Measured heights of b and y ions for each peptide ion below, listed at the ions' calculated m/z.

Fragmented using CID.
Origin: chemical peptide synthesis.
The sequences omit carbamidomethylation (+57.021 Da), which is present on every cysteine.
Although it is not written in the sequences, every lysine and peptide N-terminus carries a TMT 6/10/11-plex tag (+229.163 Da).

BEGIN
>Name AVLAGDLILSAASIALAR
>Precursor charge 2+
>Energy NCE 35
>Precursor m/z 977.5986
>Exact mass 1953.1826
301.207(20) (b1), 359.240(4) (y3), 400.276(46) (b2), 430.277(6) (y4),
486.795(1) (y10++), 513.360(44) (b3), 543.361(6) (y5), 584.397(34) (b4),
599.880(3) (y12++), 630.393(8) (y6), 641.418(10) (b5), 657.393(1) (y13++),
701.430(9) (y7), 721.422(2) (y15++), 756.445(100) (b6), 772.468(16) (y8),
859.500(41) (y9), 869.529(57) (b7), 972.584(7) (y10), 982.613(15) (b8),
1085.668(25) (y11), 1095.698(28) (b9), 1182.729(11) (b10), 1198.752(80) (y12),
1253.767(1) (b11), 1313.779(9) (y13), 1324.804(6) (b12), 1370.800(56) (y14),
1411.836(5) (b13), 1441.837(46) (y15), 1554.921(45) (y16), 1595.957(2) (b15),
1653.990(18) (y17), 1780.078(16) (b17)
END

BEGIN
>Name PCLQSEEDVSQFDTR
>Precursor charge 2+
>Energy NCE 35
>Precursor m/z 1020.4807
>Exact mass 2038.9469
327.223(1) (b1), 391.194(2) (y3), 484.228(1) (y8++), 487.254(13) (b2),
538.262(5) (y4), 600.338(11) (b3), 656.786(1) (y11++), 666.321(5) (y5),
728.396(27) (b4), 753.353(20) (y6), 777.358(2) (y13++), 815.428(10) (b5),
852.421(94) (y7), 944.471(21) (b6), 967.448(37) (y8), 1073.513(20) (b7),
1096.491(13) (y9), 1188.540(100) (b8), 1225.533(7) (y10), 1287.609(27) (b9),
1312.565(20) (y11), 1374.641(6) (b10), 1440.624(7) (y12), 1502.699(9) (b11),
1553.708(7) (y13), 1649.768(5) (b12), 1713.738(2) (y14), 1764.795(43) (b13),
1865.843(6) (b14)
END

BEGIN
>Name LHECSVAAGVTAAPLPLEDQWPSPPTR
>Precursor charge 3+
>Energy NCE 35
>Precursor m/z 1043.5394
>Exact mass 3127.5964
343.254(2) (b1), 385.197(2) (b4++), 428.713(2) (b5++), 470.272(11) (y4),
478.247(6) (b6++), 480.313(4) (b2), 513.766(25) (b7++), 542.265(1) (y9++),
549.284(19) (b8++), 557.304(2) (y5), 577.795(40) (b9++), 609.356(3) (b3),
627.329(39) (b10++), 654.357(40) (y6), 663.328(1) (y11++), 677.853(25) (b11++),
711.854(32) (y12++), 713.372(19) (b12++), 748.890(100) (b13++), 768.396(2) (y13++),
769.386(5) (b4), 797.416(8) (b14++), 816.923(49) (y14++), 840.436(13) (y7),
852.441(25) (y15++), 853.958(15) (b15++), 856.418(3) (b5), 887.960(2) (y16++),
902.485(2) (b16++), 938.484(8) (y17++), 955.487(10) (b6), 959.027(6) (b17++),
968.495(7) (y8), 988.018(2) (y18++), 1016.529(33) (y19++), 1023.548(40) (b18++),
1026.524(9) (b7), 1081.062(5) (b19++), 1083.522(7) (y9), 1087.566(1) (y21++),
1097.561(11) (b8), 1145.091(15) (b20++), 1154.583(6) (b9), 1212.564(6) (y10),
1238.131(70) (b21++), 1253.651(10) (b10), 1260.631(1) (y24++), 1286.657(4) (b22++),
1325.648(2) (y11), 1330.173(30) (b23++), 1354.699(3) (b11), 1422.701(36) (y12),
1425.736(9) (b12), 1427.226(5) (b25++), 1477.750(5) (b26++), 1496.773(27) (b13),
1535.785(2) (y13), 1632.838(68) (y14), 1703.875(11) (y15), 1706.910(5) (b15),
1774.912(2) (y16), 1875.960(2) (y17)
END

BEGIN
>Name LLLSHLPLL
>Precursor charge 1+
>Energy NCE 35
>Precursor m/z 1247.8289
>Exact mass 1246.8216
456.338(4) (b2), 569.422(8) (b3), 592.382(1) (y5), 656.454(9) (b4),
792.498(2) (y7), 793.513(44) (b5), 905.582(3) (y8), 906.597(100) (b6),
1003.650(23) (b7), 1116.734(61) (b8)
END

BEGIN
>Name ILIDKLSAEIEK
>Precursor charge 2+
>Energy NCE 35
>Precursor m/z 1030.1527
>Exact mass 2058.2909
343.254(9) (b1), 376.276(22) (y1), 456.338(14) (b2), 505.318(12) (y2),
569.422(9) (b3), 577.899(1) (b6++), 618.402(17) (y3), 621.415(2) (b7++),
656.934(2) (b8++), 684.449(41) (b4), 688.432(100) (y8++), 721.455(7) (b9++),
745.945(4) (y9++), 747.445(10) (y4), 777.997(4) (b10++), 802.487(8) (y10++),
818.482(11) (y5), 842.518(12) (b11++), 859.029(17) (y11++), 905.514(27) (y6),
1018.598(9) (y7), 1041.707(14) (b5), 1154.791(18) (b6), 1241.823(9) (b7),
1312.860(7) (b8), 1375.856(48) (y8), 1441.903(25) (b9), 1490.883(18) (y9),
1554.987(15) (b10), 1603.967(11) (y10), 1684.030(21) (b11), 1717.051(13) (y11)
END

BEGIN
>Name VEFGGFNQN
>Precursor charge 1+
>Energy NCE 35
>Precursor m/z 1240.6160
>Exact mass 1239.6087
458.281(24) (b2), 605.350(26) (b3), 636.274(2) (y6), 662.371(18) (b4),
719.393(21) (b5), 783.342(5) (y7), 866.461(44) (b6), 912.385(7) (y8),
980.504(49) (b7), 1108.562(100) (b8)
END